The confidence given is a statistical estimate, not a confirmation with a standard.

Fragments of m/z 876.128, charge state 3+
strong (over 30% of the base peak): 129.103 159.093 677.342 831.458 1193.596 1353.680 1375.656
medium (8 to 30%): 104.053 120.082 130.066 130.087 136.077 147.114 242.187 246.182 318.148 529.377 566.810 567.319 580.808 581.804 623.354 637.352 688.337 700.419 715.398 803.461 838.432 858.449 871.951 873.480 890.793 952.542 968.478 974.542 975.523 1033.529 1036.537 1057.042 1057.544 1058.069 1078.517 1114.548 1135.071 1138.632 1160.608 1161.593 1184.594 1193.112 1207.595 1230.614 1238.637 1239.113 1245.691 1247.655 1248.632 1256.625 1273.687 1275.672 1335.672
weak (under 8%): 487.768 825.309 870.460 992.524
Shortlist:
* IKGTNPDLIWLPGYYNDDGLIVK and a sodium ion in place of a proton (+21.982 Da), position not fixed by the fragments (0.90)
Source protein: Extracellular ligand-binding receptor (DEACI_0435, A0A8S0XAH4)
Species: Acididesulfobacillus acetoxydans
Precursor neutral mass: 2625.362 Da
Matched peaks: 129.10: y1-H2O+ | 130.09: y1-NH3+ | 136.08: Y immonium | 147.11: y1+ | 159.09: W immonium | 242.19: b2+ | 246.18: y2+ | 318.15: int. PGY | 487.77: b9++ | 529.38: y5+ | 580.81: b10++ | 637.35: b11++ | 677.34: y12++ | 838.43: y22+++ | 870.46: prec-NH3+++ | 873.48: y8+ | 974.54: b9+ | 1036.54: y9+ | 1057.04: y18++ | 1057.54: y18++ iso1 | 1160.61: b10+ | 1184.59: y21-NH3++ | 1193.11: y21++ | 1238.64: y11-H2O+ | 1248.63: y22-NH3++ | 1256.63: y11+ | 1273.69: b11+ | 1335.67: y12-H2O+ | 1353.68: y12+

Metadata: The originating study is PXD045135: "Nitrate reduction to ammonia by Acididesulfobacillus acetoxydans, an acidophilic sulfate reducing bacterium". Derived from Acididesulfobacillus acetoxydans. Cells sonicated, proteins reduced, alkylated, captured by protein aggregation capture, trypsin digested, C8 cleanup; nanoLC EASY-nLC1000 C18 50 min gradient, Orbitrap Exploris 480 DDA, MaxQuant LFQ. The sample: strain: DSM 29876; material: cells; medium: anoxic basal medium with glycerol and yeast extract; time: mid-exponential phase; treatment: nitrate as electron acceptor (20 mM nitrate). Proteins were proteolysed with trypsin. Recorded with HCD fragmentation (instrument: Orbitrap Exploris 480).